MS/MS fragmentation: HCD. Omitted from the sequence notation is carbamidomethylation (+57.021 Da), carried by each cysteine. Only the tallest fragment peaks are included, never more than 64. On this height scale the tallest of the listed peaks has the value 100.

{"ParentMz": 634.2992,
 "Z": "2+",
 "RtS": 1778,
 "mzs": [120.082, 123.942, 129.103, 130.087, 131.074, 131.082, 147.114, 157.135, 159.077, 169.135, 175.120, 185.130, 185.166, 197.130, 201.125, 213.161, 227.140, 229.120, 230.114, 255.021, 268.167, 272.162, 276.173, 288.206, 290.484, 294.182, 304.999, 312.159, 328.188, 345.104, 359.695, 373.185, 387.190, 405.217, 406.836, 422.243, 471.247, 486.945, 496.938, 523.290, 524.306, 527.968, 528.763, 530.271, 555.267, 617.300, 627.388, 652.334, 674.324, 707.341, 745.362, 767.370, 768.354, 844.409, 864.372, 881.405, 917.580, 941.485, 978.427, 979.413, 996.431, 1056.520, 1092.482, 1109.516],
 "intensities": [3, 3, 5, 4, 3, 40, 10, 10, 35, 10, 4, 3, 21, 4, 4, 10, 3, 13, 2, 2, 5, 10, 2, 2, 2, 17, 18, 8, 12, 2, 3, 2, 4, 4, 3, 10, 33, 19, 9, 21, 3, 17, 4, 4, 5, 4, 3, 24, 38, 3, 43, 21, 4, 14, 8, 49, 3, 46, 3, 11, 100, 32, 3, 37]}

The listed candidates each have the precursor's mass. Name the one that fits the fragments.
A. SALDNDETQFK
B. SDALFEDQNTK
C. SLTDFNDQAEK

A
A count of matched b and y ions gives 12 for A, 3 for B and 2 for C.

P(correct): 99%
Fragment matches: 120.082 imm. F, 129.103 y1-H2O, 130.087 y1-NH3, 131.082 a2, 147.114 y1, 157.135 int AL-CO, 159.077 b2, 185.130 int AL, 201.125 int LD-CO, 229.120 int LD, 230.114 int TQ, 272.162 b3, 276.173 y2-H2O, 294.182 y2, 345.104 int DND, 387.190 b4, 405.217 y3-NH3, 422.243 y3, 523.290 y4, 555.267 y9++, 652.334 y5, 864.372 y7-NH3, 881.405 y7, 978.427 y8-H2O, 979.413 y8-NH3, 996.431 y8, 1092.482 y9-NH3, 1109.516 y9